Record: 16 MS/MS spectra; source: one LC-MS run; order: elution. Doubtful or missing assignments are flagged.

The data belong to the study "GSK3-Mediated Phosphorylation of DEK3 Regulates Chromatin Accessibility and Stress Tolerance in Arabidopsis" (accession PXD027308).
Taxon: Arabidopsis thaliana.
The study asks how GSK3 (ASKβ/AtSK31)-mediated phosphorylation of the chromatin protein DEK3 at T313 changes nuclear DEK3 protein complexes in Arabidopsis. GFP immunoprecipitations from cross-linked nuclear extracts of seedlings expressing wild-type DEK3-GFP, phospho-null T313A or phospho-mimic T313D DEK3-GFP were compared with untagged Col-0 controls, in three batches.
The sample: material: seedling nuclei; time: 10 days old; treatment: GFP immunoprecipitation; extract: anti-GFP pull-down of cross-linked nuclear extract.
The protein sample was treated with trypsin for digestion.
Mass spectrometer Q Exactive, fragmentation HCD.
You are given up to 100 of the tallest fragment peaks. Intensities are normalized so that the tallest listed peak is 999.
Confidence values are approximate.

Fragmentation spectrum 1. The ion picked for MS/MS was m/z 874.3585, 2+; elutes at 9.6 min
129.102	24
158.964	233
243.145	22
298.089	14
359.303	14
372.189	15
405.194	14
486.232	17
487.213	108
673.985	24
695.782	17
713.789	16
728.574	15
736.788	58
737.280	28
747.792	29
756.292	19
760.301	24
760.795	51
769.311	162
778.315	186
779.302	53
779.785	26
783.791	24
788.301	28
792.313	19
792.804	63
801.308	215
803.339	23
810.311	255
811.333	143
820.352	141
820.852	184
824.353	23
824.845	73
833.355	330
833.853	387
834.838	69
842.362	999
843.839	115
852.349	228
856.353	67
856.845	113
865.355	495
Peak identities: 405.194 [y3]; 810.311 [y13²⁺]; 243.145 [b2]; 372.189 [b3]; 487.213 [b4]; 736.788 [b12²⁺]; 801.308 [b13²⁺]; 129.102 [y1-H2O]; 778.315 [y13-CH4SO²⁺]; 792.313 [b13-H2O²⁺]; 792.804 [b13-NH3²⁺]; 842.362 [parent-CH4SO²⁺]; 865.355 [parent-H2O²⁺]
Proposed peptide: KNEDNAETQKM[+15.9949]EEK with a calcium ion in place of two protons (+37.947 Da) (unlocalised) (probable, 90%)

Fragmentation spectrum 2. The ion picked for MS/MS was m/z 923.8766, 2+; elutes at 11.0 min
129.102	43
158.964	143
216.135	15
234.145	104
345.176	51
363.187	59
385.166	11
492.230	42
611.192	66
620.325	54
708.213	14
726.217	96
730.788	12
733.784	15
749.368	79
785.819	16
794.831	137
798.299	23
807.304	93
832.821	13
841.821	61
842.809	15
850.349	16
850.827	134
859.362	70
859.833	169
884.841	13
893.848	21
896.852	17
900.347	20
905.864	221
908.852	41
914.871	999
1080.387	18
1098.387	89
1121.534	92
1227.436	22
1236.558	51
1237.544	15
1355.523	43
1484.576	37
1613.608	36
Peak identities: nothing assigned
Proposed peptide: unassigned

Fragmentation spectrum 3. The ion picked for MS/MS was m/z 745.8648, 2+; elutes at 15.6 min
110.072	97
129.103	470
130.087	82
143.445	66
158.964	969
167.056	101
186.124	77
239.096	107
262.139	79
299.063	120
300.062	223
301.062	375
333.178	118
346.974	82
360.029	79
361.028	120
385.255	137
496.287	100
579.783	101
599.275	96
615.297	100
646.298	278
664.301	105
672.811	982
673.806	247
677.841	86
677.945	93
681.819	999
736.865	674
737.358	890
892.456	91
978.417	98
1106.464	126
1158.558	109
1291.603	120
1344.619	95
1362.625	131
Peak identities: 262.139 [y2]; 333.178 [y3]; 599.275 [y5]; 1106.464 [y9]; 1291.603 [y11]; 646.298 [y11²⁺]; 1362.625 [y12]; 681.819 [y12²⁺]; 385.255 [b4]; 892.456 [b8]; 1158.558 [b10]; 579.783 [b10²⁺]; 615.297 [b11²⁺]; 1344.619 [b12]; 672.811 [b12²⁺]; 129.103 [y1-H2O]; 130.087 [y1-NH3]; 664.301 [b12-NH3²⁺]; 736.865 [parent-H2O²⁺]; 737.358 [parent-NH3²⁺]; 186.124 [int. GK]; 110.072 [H immonium]
Proposed peptide: KAGKEDIQHEADK, carrying a sodium ion in place of a proton (+21.982 Da) at an undetermined site (probable, 90%)

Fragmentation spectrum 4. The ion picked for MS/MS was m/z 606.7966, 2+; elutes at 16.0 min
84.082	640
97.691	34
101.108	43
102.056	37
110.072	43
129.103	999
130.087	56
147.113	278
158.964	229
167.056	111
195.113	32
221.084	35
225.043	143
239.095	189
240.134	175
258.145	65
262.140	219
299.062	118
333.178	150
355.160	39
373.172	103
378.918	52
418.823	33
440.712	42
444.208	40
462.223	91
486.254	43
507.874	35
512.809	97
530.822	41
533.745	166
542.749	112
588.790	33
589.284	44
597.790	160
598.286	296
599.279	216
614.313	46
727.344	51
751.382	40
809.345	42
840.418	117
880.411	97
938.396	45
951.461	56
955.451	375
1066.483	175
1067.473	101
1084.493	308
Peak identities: 147.113 [y1]; 262.140 [y2]; 333.178 [y3]; 462.223 [y4]; 599.279 [y5]; 727.344 [y6]; 840.418 [y7]; 955.451 [y8]; 1084.493 [y9]; 542.749 [y9²⁺]; 258.145 [b2]; 373.172 [b3]; 486.254 [b4]; 614.313 [b5]; 751.382 [b6]; 880.411 [b7]; 440.712 [b7²⁺]; 951.461 [b8]; 1066.483 [b9]; 533.745 [b9²⁺]; 129.103 [y1-H2O]; 130.087 [y1-NH3]; 444.208 [y4-H2O]; 1067.473 [y9-NH3]; 240.134 [b2-H2O]; 355.160 [b3-H2O]; 101.108 [a1]; 597.790 [parent-H2O²⁺]; 598.286 [parent-NH3²⁺]; 84.082 [K-NH3 immonium]; 102.056 [E immonium]; 110.072 [H immonium]
Proposed peptide: KEDIQHEADK (secure, 99%)
Chemical formula: C50H81N15O20; Mass error: +0.3 ppm; Bonds covered: 9 of 9; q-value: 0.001

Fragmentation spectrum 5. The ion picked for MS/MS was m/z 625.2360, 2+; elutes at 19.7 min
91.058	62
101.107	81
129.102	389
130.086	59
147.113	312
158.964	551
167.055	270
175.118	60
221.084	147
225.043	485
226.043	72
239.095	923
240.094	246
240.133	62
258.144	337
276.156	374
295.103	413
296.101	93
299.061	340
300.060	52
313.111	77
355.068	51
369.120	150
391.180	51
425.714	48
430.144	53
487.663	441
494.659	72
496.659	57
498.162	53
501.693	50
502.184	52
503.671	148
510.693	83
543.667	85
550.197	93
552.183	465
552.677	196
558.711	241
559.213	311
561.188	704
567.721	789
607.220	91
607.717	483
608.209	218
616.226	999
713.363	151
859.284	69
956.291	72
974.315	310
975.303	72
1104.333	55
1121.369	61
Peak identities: nothing assigned
Proposed peptide: none found

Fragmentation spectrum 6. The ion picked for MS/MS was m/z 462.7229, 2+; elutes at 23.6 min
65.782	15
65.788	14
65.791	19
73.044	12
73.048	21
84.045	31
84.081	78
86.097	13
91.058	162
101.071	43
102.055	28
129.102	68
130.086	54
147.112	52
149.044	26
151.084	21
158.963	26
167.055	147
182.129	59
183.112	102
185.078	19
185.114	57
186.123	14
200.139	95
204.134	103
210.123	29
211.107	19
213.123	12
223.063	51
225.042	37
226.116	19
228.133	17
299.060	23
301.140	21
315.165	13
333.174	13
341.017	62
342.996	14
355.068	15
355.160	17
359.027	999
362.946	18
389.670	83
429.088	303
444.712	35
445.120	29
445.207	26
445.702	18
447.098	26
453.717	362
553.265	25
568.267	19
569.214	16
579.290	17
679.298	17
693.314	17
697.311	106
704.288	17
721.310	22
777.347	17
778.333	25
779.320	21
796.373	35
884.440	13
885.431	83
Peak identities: 147.112 [y1]; 204.134 [y2]; 333.174 [y3]; 697.311 [y6]; 796.373 [y7]; 228.133 [b2]; 721.310 [b6]; 778.333 [b7]; 129.102 [y1-H2O]; 130.086 [y1-NH3]; 186.123 [y2-H2O]; 315.165 [y3-H2O]; 679.298 [y6-H2O]; 210.123 [b2-H2O]; 211.107 [b2-NH3]; 704.288 [b6-NH3]; 101.071 [a1]; 200.139 [a2]; 693.314 [a6]; 453.717 [parent-H2O²⁺]; 84.045 [E-H2O immonium]; 84.081 [K-NH3 immonium]; 102.055 [E immonium]
Proposed peptide: QVENVEGK with a sodium ion in place of a proton (+21.982 Da) (unlocalised) (probable, 90%)

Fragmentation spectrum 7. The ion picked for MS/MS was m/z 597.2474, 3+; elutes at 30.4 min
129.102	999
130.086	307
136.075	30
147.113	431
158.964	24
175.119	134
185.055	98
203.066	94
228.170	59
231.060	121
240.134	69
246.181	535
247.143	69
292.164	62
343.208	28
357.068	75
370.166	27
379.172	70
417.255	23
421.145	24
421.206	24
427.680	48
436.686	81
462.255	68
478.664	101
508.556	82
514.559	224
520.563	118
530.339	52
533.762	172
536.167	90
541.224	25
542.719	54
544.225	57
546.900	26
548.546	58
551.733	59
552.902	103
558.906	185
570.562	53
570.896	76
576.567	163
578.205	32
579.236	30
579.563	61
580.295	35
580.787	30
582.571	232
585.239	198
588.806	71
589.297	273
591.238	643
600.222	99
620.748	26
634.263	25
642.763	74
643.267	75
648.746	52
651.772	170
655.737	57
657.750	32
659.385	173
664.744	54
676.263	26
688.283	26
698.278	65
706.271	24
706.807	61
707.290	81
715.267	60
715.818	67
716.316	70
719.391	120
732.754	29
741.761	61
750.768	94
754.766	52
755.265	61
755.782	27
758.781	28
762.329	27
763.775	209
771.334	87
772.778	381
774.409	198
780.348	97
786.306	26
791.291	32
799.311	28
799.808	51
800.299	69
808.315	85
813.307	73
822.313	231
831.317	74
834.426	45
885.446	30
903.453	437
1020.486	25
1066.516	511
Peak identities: 147.113 [y1]; 246.181 [y2]; 462.255 [y4]; 719.391 [y6]; 834.426 [y7]; 551.733 [y9²⁺]; 651.772 [y11²⁺]; 715.818 [y12²⁺]; 780.348 [y13²⁺]; 520.563 [y13³⁺]; 558.906 [y14³⁺]; 231.060 [b2]; 688.283 [b6]; 478.664 [b8²⁺]; 536.167 [b9²⁺]; 600.222 [b10²⁺]; 664.744 [b11²⁺]; 772.778 [b13²⁺]; 822.313 [b14²⁺]; 129.102 [y1-H2O]; 130.086 [y1-NH3]; 228.170 [y2-H2O]; 542.719 [y9-H2O²⁺]; 642.763 [y11-H2O²⁺]; 643.267 [y11-NH3²⁺]; 706.807 [y12-H2O²⁺]; 771.334 [y13-H2O²⁺]; 541.224 [b5-H2O]; 655.737 [b11-H2O²⁺]; 763.775 [b13-H2O²⁺]; 813.307 [b14-H2O²⁺]; 203.066 [a2]; 591.238 [parent-H2O³⁺]; 716.316 [y12²⁺ 13C]
Proposed peptide: DDEKAETEDKESEVK with a calcium ion in place of two protons (+37.947 Da); the site is not settled (probable, 90%)

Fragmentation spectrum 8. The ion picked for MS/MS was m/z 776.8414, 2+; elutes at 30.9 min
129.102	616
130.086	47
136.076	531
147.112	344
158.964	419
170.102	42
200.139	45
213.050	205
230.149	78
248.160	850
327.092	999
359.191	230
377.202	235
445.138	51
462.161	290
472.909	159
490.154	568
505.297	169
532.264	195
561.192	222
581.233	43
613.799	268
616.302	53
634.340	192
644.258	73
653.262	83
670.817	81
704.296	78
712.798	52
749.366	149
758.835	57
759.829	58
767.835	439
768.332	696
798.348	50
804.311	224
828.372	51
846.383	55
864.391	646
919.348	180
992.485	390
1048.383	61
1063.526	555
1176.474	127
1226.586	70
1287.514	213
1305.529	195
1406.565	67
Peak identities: 147.112 [y1]; 248.160 [y2]; 377.202 [y3]; 505.297 [y4]; 634.340 [y5]; 749.366 [y6]; 864.391 [y7]; 992.485 [y8]; 1063.526 [y9]; 532.264 [y9²⁺]; 1226.586 [y10]; 613.799 [y10²⁺]; 670.817 [y11²⁺]; 213.050 [b2]; 327.092 [b3]; 490.154 [b4]; 561.192 [b5]; 804.311 [b7]; 919.348 [b8]; 1048.383 [b9]; 1176.474 [b10]; 1305.529 [b11]; 653.262 [b11²⁺]; 1406.565 [b12]; 129.102 [y1-H2O]; 130.086 [y1-NH3]; 230.149 [y2-H2O]; 359.191 [y3-H2O]; 846.383 [y7-H2O]; 1287.514 [b11-H2O]; 644.258 [b11-H2O²⁺]; 462.161 [a4]; 767.835 [parent-H2O²⁺]; 768.332 [parent-NH3²⁺]; 200.139 [int. AK]; 136.076 [Y immonium]
Proposed peptide: DN[-17.0265]NYAKDDEKETK (favoured, 70%)

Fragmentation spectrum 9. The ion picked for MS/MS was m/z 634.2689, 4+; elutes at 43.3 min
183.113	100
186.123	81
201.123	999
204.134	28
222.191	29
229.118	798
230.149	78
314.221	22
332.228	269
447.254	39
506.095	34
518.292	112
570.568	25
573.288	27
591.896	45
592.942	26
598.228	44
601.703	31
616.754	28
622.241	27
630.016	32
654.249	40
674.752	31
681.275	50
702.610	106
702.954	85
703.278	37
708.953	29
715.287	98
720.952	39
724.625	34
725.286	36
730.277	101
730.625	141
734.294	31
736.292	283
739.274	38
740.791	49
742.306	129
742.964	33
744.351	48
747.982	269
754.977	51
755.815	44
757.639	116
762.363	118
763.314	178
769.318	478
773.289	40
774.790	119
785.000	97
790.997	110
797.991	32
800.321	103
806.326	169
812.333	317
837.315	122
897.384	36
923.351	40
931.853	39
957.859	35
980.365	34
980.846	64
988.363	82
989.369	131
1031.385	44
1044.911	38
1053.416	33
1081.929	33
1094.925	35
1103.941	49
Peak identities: 332.228 [y3]; 447.254 [y4]; 518.292 [y5]; 762.363 [y7]; 674.752 [y12²⁺]; 739.274 [y13²⁺]; 774.790 [y14²⁺]; 931.853 [y17²⁺]; 989.369 [y18²⁺]; 1053.416 [y19²⁺]; 702.610 [y19³⁺]; 1103.941 [y20²⁺]; 736.292 [y20³⁺]; 769.318 [y21³⁺]; 812.333 [y22³⁺]; 229.118 [b2]; 744.351 [y7-H2O]; 730.277 [y13-H2O²⁺]; 923.351 [y17-NH3²⁺]; 980.365 [y18-H2O²⁺]; 980.846 [y18-NH3²⁺]; 1044.911 [y19-NH3²⁺]; 1094.925 [y20-H2O²⁺]; 201.123 [a2]; 630.016 [parent-NH3⁴⁺]; 186.123 [int. GK]; 230.149 [int. TK]
Proposed peptide: VEVTKDEGQAEATNM[+15.9949]DEDADGKK with a calcium ion in place of two protons (+37.947 Da) (unlocalised) (probable, 90%)

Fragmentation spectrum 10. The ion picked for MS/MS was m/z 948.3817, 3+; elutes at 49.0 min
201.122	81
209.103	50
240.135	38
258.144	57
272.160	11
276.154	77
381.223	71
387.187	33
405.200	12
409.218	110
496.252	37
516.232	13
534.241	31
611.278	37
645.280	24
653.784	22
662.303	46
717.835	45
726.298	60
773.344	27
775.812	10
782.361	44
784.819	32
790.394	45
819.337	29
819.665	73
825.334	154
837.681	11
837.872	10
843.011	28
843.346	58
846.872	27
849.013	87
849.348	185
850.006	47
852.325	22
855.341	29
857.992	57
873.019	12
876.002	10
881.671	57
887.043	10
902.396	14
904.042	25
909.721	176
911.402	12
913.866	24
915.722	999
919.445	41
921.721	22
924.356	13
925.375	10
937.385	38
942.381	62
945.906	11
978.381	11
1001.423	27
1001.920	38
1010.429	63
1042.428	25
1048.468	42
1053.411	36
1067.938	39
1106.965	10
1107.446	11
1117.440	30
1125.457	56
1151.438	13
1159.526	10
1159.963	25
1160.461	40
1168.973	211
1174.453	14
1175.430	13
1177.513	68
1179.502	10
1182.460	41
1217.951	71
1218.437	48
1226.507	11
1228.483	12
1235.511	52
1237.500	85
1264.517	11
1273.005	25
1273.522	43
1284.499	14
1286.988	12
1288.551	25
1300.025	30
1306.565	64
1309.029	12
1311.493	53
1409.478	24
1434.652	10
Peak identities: 276.154 [y2]; 405.200 [y3]; 534.241 [y4]; 662.303 [y5]; 790.394 [y6]; 919.445 [y7]; 1048.468 [y8]; 1177.513 [y9]; 1306.565 [y10]; 653.784 [y10²⁺]; 1434.652 [y11]; 717.835 [y11²⁺]; 782.361 [y12²⁺]; 846.872 [y13²⁺]; 911.402 [y14²⁺]; 1174.453 [y18²⁺]; 1217.951 [y19²⁺]; 857.992 [y20³⁺]; 881.671 [y21³⁺]; 201.122 [b2]; 272.160 [b3]; 409.218 [b4]; 496.252 [b5]; 611.278 [b6]; 726.298 [b7]; 855.341 [b8]; 1409.478 [b12]; 1284.499 [b21²⁺]; 258.144 [y2-H2O]; 387.187 [y3-H2O]; 516.232 [y4-H2O]; 645.280 [y5-NH3]; 902.396 [y7-NH3]; 1159.526 [y9-H2O]; 1288.551 [y10-H2O]; 773.344 [y12-H2O²⁺]; 837.872 [y13-H2O²⁺]; 945.906 [y15-H3PO4²⁺]; 1010.429 [y16-H3PO4²⁺]; 1067.938 [y17-H3PO4²⁺]; 1125.457 [y18-H3PO4²⁺]; 1168.973 [y19-H3PO4²⁺]; 1237.500 [y20-H3PO4²⁺]; 1273.005 [y21-H3PO4²⁺]; 924.356 [b9-H3PO4]; 1053.411 [b10-H3PO4]; 1182.460 [b11-H3PO4]; 1311.493 [b12-H3PO4]; 784.819 [b14-H3PO4²⁺]; 849.348 [b15-H3PO4²⁺]; 913.866 [b16-H3PO4²⁺]; 978.381 [b17-H3PO4²⁺]; 1042.428 [b18-H3PO4²⁺]; 1235.511 [b21-H3PO4²⁺]; 1300.025 [b22-H3PO4²⁺]; 381.223 [a4]; 915.722 [parent-H3PO4³⁺]; 942.381 [parent-H2O³⁺]; 209.103 [int. AH]
Proposed peptide: SLAHSDDES[+79.9663]EEEKEEEEKQEEEK (probable, 85%)
Chemical formula: C110H172N29O57P; Mass error: +1.5 ppm; Bonds covered: 20 of 22; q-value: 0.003

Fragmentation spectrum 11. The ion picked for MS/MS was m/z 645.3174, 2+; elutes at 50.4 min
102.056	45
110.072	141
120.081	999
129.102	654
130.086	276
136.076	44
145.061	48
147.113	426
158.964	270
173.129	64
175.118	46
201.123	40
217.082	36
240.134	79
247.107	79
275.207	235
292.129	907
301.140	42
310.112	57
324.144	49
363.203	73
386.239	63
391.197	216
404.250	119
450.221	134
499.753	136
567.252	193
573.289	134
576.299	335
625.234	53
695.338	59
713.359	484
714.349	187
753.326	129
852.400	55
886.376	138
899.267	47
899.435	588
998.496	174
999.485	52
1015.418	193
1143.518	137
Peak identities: 147.113 [y1]; 275.207 [y2]; 404.250 [y3]; 576.299 [y5]; 713.359 [y6]; 899.435 [y7]; 450.221 [y7²⁺]; 998.496 [y8]; 499.753 [y8²⁺]; 573.289 [y9²⁺]; 145.061 [b2]; 292.129 [b3]; 391.197 [b4]; 886.376 [b8]; 1015.418 [b9]; 1143.518 [b10]; 129.102 [y1-H2O]; 130.086 [y1-NH3]; 386.239 [y3-H2O]; 695.338 [y6-H2O]; 363.203 [a4]; 310.112 [int. HGD]; 324.144 [int. WH]; 102.056 [E immonium]; 110.072 [H immonium]; 120.081 [F immonium]
Proposed peptide: SGFVWHGDEKK (secure, 99%)
Chemical formula: C59H84N16O17; Mass error: +0.2 ppm; Bonds covered: 8 of 10; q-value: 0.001

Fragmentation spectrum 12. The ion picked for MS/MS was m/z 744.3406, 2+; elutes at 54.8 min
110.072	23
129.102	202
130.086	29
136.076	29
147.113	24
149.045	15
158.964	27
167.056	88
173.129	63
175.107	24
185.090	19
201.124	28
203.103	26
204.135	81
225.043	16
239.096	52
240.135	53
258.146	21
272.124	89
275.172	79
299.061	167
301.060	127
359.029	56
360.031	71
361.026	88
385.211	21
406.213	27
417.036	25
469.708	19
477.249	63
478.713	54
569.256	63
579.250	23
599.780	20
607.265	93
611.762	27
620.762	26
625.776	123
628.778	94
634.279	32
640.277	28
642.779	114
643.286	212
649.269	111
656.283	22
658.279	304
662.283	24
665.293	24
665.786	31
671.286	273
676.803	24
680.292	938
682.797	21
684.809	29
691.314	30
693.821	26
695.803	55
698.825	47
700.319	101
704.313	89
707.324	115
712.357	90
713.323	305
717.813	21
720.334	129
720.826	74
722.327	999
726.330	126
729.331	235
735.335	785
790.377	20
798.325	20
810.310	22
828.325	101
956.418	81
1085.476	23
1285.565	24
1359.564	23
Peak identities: 147.113 [y1]; 204.135 [y2]; 275.172 [y3]; 406.213 [y4]; 477.249 [y5]; 828.325 [y8]; 956.418 [y9]; 478.713 [y9²⁺]; 599.780 [y11²⁺]; 1285.565 [y12]; 643.286 [y12²⁺]; 693.821 [y13²⁺]; 203.103 [b2]; 607.265 [b11²⁺]; 642.779 [b12²⁺]; 671.286 [b13²⁺]; 129.102 [y1-H2O]; 130.086 [y1-NH3]; 258.146 [y3-NH3]; 810.310 [y8-H2O]; 469.708 [y9-H2O²⁺]; 634.279 [y12-H2O²⁺]; 684.809 [y13-H2O²⁺]; 185.090 [b2-H2O]; 272.124 [b3-H2O]; 385.211 [b4-H2O]; 662.283 [b13-H2O²⁺]; 175.107 [a2]; 735.335 [parent-H2O²⁺]
Proposed peptide: TTSLEKPSEAMAGK and a calcium ion in place of two protons (+37.947 Da), position not fixed by the fragments (probable, 90%)

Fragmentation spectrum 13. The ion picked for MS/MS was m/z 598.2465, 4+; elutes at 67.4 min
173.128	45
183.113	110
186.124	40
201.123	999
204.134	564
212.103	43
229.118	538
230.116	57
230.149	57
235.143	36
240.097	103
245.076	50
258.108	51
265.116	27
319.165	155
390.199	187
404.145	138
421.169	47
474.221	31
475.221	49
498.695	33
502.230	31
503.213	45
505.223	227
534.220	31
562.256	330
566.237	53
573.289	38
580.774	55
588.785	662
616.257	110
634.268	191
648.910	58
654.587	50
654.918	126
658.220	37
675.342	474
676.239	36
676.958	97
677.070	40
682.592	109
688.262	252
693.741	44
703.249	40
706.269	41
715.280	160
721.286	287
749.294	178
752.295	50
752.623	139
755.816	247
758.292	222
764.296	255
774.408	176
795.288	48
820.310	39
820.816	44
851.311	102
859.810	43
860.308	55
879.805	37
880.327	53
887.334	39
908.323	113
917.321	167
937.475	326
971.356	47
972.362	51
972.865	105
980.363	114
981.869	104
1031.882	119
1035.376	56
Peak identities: 204.134 [y2]; 319.165 [y3]; 390.199 [y4]; 505.223 [y5]; 634.268 [y6]; 749.294 [y7]; 880.327 [y8]; 795.288 [y15²⁺]; 859.810 [y16²⁺]; 917.321 [y17²⁺]; 654.587 [y18³⁺]; 1031.882 [y19²⁺]; 688.262 [y19³⁺]; 721.286 [y20³⁺]; 764.296 [y21³⁺]; 229.118 [b2]; 755.816 [b14²⁺]; 186.124 [y2-H2O]; 616.257 [y6-H2O]; 658.220 [y12-H2O²⁺]; 693.741 [y13-H2O²⁺]; 908.323 [y17-H2O²⁺]; 972.362 [y18-H2O²⁺]; 972.865 [y18-NH3²⁺]; 201.123 [a2]; 230.149 [int. TK]; 245.076 [int. DE]; 474.221 [int. TKDE]; 860.308 [y16²⁺ 13C]
Proposed peptide: VEVTKDEGQAEATNMDEDADGK with a calcium ion in place of two protons (+37.947 Da) (unlocalised) (probable, 90%)

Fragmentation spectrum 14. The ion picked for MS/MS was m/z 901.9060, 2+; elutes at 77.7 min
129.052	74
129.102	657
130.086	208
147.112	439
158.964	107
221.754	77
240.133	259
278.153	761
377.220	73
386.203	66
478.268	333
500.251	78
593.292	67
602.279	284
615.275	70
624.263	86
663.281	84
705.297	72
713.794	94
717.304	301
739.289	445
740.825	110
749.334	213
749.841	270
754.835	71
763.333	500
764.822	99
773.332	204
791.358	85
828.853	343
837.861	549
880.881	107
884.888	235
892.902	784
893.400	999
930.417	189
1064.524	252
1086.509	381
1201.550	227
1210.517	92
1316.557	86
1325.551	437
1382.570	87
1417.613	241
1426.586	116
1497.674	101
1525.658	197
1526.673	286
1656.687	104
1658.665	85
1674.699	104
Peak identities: 147.112 [y1]; 278.153 [y2]; 377.220 [y3]; 478.268 [y4]; 593.292 [y5]; 930.417 [y8]; 1086.509 [y10]; 1201.550 [y11]; 1316.557 [y12]; 1417.613 [y13]; 773.332 [y14²⁺]; 1674.699 [y15]; 837.861 [y15²⁺]; 386.203 [b3]; 602.279 [b5]; 717.304 [b6]; 1210.517 [b11]; 1325.551 [b12]; 663.281 [b12²⁺]; 1426.586 [b13]; 713.794 [b13²⁺]; 1525.658 [b14]; 763.333 [b14²⁺]; 1656.687 [b15]; 828.853 [b15²⁺]; 129.102 [y1-H2O]; 130.086 [y1-NH3]; 764.822 [y14-NH3²⁺]; 240.133 [b2-H2O]; 705.297 [b13-NH3²⁺]; 892.902 [parent-H2O²⁺]; 893.400 [parent-NH3²⁺]; 1526.673 [b14 13C]
Proposed peptide: KEQTDDGVSVEDTVMK with a sodium ion in place of a proton (+21.982 Da); the site is not settled (probable, 90%)

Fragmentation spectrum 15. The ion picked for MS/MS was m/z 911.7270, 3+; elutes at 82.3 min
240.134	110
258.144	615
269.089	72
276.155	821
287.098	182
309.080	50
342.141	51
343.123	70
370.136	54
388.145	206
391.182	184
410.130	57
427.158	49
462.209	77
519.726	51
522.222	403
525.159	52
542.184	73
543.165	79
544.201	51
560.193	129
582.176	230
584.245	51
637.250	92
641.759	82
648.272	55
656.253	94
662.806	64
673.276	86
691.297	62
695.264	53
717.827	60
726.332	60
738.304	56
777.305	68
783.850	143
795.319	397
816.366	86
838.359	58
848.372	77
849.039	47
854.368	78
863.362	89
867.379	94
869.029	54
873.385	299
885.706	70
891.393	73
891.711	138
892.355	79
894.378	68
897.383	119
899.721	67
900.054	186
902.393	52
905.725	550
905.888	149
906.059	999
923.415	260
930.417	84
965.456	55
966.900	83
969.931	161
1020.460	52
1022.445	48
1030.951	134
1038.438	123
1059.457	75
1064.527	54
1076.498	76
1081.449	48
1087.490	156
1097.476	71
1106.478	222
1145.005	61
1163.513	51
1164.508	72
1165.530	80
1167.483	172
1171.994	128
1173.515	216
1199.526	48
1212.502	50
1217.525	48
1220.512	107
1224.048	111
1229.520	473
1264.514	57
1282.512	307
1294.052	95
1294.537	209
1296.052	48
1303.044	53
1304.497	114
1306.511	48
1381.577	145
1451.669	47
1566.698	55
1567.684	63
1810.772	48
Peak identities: 276.155 [y2]; 391.182 [y3]; 522.222 [y4]; 637.250 [y5]; 738.304 [y6]; 795.319 [y7]; 923.415 [y8]; 462.209 [y8²⁺]; 1038.438 [y9]; 519.726 [y9²⁺]; 1167.483 [y10]; 584.245 [y10²⁺]; 1282.512 [y11]; 641.759 [y11²⁺]; 1381.577 [y12]; 691.297 [y12²⁺]; 902.393 [y16²⁺]; 966.900 [y17²⁺]; 1030.951 [y18²⁺]; 1087.490 [y19²⁺]; 1145.005 [y20²⁺]; 1173.515 [y21²⁺]; 1224.048 [y22²⁺]; 816.366 [y22³⁺]; 873.385 [y24³⁺]; 287.098 [b3]; 388.145 [b4]; 560.193 [b6]; 673.276 [b7]; 930.417 [b9]; 1081.449 [b10]; 1451.669 [b14]; 726.332 [b14²⁺]; 1566.698 [b15]; 783.850 [b15²⁺]; 848.372 [b16²⁺]; 1810.772 [b17]; 905.888 [b17²⁺]; 969.931 [b18²⁺]; 1106.478 [b21²⁺]; 1171.994 [b22²⁺]; 1229.520 [b23²⁺]; 1294.052 [b24²⁺]; 258.144 [y2-H2O]; 777.305 [y7-H2O]; 1264.514 [y11-H2O]; 1022.445 [y18-NH3²⁺]; 1164.508 [y21-H2O²⁺]; 269.089 [b3-H2O]; 370.136 [b4-H2O]; 427.158 [b5-H2O]; 542.184 [b6-H2O]; 543.165 [b6-NH3]; 656.253 [b7-NH3]; 717.827 [b14-NH3²⁺]; 897.383 [b17-NH3²⁺]; 1097.476 [b21-H2O²⁺]; 1220.512 [b23-H2O²⁺]; 905.725 [parent-H2O³⁺]; 906.059 [parent-NH3³⁺]
Proposed peptide: DGNTGDIKEEGTLVDEDKGTDMDEK, carrying a sodium ion in place of a proton (+21.982 Da) at an undetermined site (probable, 90%)

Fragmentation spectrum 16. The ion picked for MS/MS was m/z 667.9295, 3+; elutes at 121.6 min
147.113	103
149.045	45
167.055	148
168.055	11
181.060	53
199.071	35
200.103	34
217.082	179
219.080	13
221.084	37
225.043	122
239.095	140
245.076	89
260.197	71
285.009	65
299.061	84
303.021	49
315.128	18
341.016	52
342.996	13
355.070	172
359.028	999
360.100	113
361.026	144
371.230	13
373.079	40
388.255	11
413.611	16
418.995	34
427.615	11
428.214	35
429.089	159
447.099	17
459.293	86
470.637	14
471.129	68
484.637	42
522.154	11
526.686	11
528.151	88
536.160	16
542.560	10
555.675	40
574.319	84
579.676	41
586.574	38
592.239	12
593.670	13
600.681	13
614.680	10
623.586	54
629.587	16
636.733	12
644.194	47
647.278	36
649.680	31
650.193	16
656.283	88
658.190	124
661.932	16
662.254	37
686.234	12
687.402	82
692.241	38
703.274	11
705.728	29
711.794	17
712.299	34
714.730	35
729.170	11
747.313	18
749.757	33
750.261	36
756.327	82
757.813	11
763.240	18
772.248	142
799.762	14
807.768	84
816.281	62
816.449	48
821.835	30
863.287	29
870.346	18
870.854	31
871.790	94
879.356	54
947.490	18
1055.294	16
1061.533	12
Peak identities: 147.113 [y1]; 260.197 [y2]; 388.255 [y3]; 459.293 [y4]; 574.319 [y5]; 687.402 [y6]; 816.449 [y7]; 947.490 [y8]; 1061.533 [y9]; 756.327 [y13²⁺]; 821.835 [y14²⁺]; 879.356 [y15²⁺]; 586.574 [y15³⁺]; 629.587 [y16³⁺]; 245.076 [b2]; 360.100 [b3]; 729.170 [b6]; 1055.294 [b9]; 371.230 [y3-NH3]; 711.794 [y12-H2O²⁺]; 747.313 [y13-H2O²⁺]; 870.346 [y15-H2O²⁺]; 217.082 [a2]; 661.932 [parent-H2O³⁺]; 662.254 [parent-NH3³⁺]; 315.128 [int. DAQ]; 428.214 [int. IDAQ]; 870.854 [y15-H2O²⁺ 13C]
Proposed peptide: DEDMAEPDNMEIDAQIK plus a calcium ion in place of two protons (+37.947 Da), site not determined (probable, 90%)